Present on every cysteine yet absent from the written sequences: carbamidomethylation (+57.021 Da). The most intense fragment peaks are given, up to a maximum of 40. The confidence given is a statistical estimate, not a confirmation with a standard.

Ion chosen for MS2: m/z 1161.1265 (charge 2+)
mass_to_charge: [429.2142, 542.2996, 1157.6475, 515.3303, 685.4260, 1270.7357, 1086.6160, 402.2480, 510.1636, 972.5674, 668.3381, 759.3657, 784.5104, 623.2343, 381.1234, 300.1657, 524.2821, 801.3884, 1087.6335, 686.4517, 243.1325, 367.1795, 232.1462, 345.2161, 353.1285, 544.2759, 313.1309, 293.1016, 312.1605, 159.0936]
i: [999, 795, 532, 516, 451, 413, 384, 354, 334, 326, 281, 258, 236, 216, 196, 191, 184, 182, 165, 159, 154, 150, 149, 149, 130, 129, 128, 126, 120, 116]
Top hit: [Dimethyl]-TLWLCGYELANSTVGILGLGR
Est. probability: 90%
Mass error: +5.8 ppm | Intensity explained: 58% | Backbone bonds with an ion: 11 of 20 | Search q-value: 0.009 | Residues whose order the peaks leave open: T1-G6, Y7-E8, S12-T13, G15-I16, G20-R21
Peak annotations: [(159.0936, "imm(W)"), (232.1462, "y2"), (243.1325, "internal EL"), (300.1657, "internal LW"), (345.2161, "y3"), (381.1234, "internal CGY"), (402.2480, "y4"), (510.1636, "internal CGYE"), (515.3303, "y5"), (685.4260, "y7"), (759.3657, "b6"), (784.5104, "y8"), (972.5674, "y10"), (1086.6160, "y11"), (1087.6335, "y11 isotope"), (1157.6475, "y12"), (1270.7357, "y13")]

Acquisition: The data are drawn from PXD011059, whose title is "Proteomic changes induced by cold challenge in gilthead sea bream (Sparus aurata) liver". Sample species: Sparus aurata. The peptides come from proteins digested with trypsin. Note that the instrument was Q-Tof Ultima.